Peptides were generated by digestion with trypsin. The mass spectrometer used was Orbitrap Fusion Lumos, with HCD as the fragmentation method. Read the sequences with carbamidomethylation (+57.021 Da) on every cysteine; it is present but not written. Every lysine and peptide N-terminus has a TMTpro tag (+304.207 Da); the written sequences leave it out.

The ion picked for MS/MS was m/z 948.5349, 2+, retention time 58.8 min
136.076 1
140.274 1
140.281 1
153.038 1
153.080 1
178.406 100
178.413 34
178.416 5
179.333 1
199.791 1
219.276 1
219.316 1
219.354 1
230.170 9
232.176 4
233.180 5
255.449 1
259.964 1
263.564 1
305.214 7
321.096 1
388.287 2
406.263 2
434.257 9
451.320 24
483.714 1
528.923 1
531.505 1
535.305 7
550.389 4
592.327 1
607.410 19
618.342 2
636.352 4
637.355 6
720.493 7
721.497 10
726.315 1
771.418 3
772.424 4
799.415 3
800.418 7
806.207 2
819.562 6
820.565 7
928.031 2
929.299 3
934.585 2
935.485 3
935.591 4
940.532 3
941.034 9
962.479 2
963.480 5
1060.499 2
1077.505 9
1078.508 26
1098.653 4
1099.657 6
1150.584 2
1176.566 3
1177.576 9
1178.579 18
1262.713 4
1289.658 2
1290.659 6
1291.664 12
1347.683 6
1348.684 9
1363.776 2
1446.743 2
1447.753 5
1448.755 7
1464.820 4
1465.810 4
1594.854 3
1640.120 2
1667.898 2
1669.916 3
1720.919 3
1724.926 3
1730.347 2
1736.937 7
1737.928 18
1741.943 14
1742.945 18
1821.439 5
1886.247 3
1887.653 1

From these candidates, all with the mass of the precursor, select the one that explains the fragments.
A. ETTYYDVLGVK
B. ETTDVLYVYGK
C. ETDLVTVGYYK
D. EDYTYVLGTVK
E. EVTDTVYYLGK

Choose A, ETTYYDVLGVK. Matched b and y ions per candidate: 14 for A, 4 for B, 3 for C, 3 for D and 3 for E.

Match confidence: very strong, 99%
Explained peaks:
- immonium Y, 136.076
- whole tag, 305.214
- a1, 406.263
- b1, 434.257
- y1, 451.320
- b2, 535.305
- y2, 550.389
- y3, 607.410
- b3-18, 618.342
- b3, 636.352
- y4, 720.493
- a4, 771.418
- b4, 799.415
- y5, 819.562
- y6, 934.585
- b5, 962.479
- b6, 1077.505
- b7, 1176.566
- b8, 1289.658